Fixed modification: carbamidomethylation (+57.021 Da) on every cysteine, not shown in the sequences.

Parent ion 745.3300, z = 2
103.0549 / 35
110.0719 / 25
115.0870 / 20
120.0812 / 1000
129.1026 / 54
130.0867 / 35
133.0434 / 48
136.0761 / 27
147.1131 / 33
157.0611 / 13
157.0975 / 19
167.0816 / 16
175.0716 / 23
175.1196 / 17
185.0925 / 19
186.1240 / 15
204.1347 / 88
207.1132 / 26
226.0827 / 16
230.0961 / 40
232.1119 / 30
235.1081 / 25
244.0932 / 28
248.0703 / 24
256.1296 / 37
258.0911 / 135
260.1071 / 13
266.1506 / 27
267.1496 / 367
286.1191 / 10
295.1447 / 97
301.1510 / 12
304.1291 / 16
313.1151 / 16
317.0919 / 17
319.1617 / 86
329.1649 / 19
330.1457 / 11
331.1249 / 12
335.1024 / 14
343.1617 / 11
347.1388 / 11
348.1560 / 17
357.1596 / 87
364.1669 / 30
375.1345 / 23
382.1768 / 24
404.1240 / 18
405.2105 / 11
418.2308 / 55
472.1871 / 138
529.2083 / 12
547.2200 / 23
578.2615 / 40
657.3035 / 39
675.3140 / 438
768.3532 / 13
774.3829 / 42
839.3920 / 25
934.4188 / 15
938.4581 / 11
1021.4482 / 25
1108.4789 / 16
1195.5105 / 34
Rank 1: FFSSSCVPCVDGK
Estimated probability: 0.99
Mods: only the fixed ones; Elemental formula: C64H96N16O21S2; Calculated mass: 1488.6377 Da; Mass error: +5.2 ppm; Backbone bonds with an ion: 11 of 12; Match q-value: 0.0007; Protein: Transferrin (TF, F6PKE1)
Fragment assignments:
120.0812	Imm-F
129.1026	y1-H2O
130.0867	y1-NH3
133.0434	Imm-C(cam)
147.1131	y1
157.0611	int. SS-H2O
175.0716	int. SS
186.1240	y2-H2O
204.1347	y2
207.1132	int. FS-CO
230.0961	int. PC-CO
232.1119	int. CV-CO
235.1081	int. FS
248.0703	int. SC
258.0911	int. PC
260.1071	int. CV
267.1496	a2
295.1447	b2
301.1510	y3-H2O
317.0919	int. SSC-H2O
319.1617	y3
335.1024	int. SSC
347.1388	int. SCV
357.1596	int. CVP
364.1669	b3-H2O
375.1345	int. CVD
382.1768	b3
418.2308	y4
472.1871	int. PCVD
529.2083	int. PCVDG
578.2615	y5
657.3035	y6-H2O
675.3140	y6
774.3829	y7
934.4188	y8
1021.4482	y9
1108.4789	y10
1195.5105	y11

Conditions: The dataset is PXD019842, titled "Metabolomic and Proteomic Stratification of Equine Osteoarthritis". Sample species: Equus caballus. Sample conditions: material: synovial fluid; extract: native (no depletion). The digestion used trypsin. Tandem mass spectra were obtained on Q Exactive.